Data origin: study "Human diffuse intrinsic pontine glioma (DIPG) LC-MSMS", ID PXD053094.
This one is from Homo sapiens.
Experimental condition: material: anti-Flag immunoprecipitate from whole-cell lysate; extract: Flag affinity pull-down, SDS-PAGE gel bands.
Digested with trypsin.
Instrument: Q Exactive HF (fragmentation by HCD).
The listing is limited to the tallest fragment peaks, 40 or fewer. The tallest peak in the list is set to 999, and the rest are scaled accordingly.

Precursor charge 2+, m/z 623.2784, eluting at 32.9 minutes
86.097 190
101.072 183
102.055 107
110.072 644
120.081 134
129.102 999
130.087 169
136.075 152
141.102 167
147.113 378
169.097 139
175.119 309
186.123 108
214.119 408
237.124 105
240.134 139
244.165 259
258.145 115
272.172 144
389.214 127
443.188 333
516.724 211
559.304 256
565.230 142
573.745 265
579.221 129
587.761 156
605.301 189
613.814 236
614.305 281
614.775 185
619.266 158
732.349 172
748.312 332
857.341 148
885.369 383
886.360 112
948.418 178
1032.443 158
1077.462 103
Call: VNFHEDDNQK
Reliability: 99%
Formula: C52H76N16O20 | Precursor mass error: +0.1 ppm | Protein match: Inhibitor of Bruton tyrosine kinase (IBTK, Q9P2D0) | Residues: 671-680 | Protein's organism: Homo sapiens
Fragment assignments: 147.113 y1, 389.214 y3, 619.266 y5, 748.312 y6, 885.369 y7, 443.188 y7²⁺, 1032.443 y8, 516.724 y8²⁺, 573.745 y9²⁺, 214.119 b2, 857.341 b7, 129.102 y1-H2O, 130.087 y1-NH3, 258.145 y2-NH3, 565.230 y9-NH3²⁺, 186.123 a2, 101.072 imm. Q, 102.055 imm. E, 110.072 imm. H, 120.081 imm. F